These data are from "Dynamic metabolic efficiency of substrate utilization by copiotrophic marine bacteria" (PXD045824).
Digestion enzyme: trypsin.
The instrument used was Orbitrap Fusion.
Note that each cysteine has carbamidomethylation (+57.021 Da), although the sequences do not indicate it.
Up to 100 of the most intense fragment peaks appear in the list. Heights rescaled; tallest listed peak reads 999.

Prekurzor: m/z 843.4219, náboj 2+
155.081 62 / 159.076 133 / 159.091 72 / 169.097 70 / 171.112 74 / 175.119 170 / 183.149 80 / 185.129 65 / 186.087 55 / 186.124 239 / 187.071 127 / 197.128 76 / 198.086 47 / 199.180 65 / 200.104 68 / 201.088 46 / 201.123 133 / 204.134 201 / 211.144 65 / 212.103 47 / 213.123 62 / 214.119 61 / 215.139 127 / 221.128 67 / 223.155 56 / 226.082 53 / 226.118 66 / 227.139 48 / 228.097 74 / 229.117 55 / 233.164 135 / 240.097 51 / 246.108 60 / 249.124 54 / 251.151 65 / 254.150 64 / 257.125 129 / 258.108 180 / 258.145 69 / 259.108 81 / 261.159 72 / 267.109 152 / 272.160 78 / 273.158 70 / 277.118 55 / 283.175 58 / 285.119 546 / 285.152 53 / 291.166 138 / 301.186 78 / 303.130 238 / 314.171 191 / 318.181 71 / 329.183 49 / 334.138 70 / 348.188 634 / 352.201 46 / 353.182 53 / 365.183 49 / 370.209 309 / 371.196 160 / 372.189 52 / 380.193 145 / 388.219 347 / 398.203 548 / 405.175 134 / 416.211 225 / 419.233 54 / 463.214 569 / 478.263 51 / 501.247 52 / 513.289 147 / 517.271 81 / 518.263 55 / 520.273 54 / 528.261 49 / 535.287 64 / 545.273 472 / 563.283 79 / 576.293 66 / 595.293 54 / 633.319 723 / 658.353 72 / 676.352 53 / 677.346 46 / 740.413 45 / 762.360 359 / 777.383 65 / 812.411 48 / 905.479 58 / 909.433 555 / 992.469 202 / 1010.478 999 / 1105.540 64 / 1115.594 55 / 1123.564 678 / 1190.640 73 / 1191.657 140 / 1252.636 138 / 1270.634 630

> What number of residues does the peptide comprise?
Residues: 17.

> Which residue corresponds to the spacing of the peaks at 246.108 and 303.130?
It works out to 57.022, which fits glycine (G) (residue mass 57.021).

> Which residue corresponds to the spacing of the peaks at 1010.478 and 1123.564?
Gap 113.086: leucine or isoleucine (L/I), residue mass 113.084.

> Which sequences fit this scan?
SGTGLFLTFEGIDGSGK - secure, 99%

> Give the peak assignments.
internal GT: 159.076
internal GL: 171.112
y2-H2O: 186.124
internal EG: 187.071
internal LT-H2O: 197.128
internal ID-CO: 201.123
y2: 204.134
internal LT: 215.139
internal TF-CO: 221.128
b3-H2O: 228.097
internal ID: 229.117
internal LF-CO: 233.164
b3: 246.108
internal TF: 249.124
internal TGL-H2O: 254.150
internal FE-H2O: 259.108
internal LF: 261.159
internal TGL: 272.160
y3-H2O: 273.158
internal FE: 277.118
b4-H2O: 285.119
y3: 291.166
b4: 303.130
internal GLF: 318.181
internal GTGL: 329.183
internal FEG: 334.138
y4: 348.188
a5: 388.219
b5-H2O: 398.203
b5: 416.211
y5: 463.214
a6: 535.287
b6-H2O: 545.273
b6: 563.283
y6: 576.293
y7: 633.319
b7-H2O: 658.353
y8: 762.360
y9: 909.433
y10-H2O: 992.469
y10: 1010.478
y11-H2O: 1105.540
y11: 1123.564
y12: 1270.634

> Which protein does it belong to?
Thymidylate kinase (tmk, Q5LPV9, Ruegeria pomeroyi), residues 2 to 18.

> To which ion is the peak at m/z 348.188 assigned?
m/z 348.188 is due to y4, that is, the last 4 residues (GSGK), charge 1+.

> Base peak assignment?
Peak m/z 1010.478 -> y10: the last 10 residues (TFEGIDGSGK), charge 1+.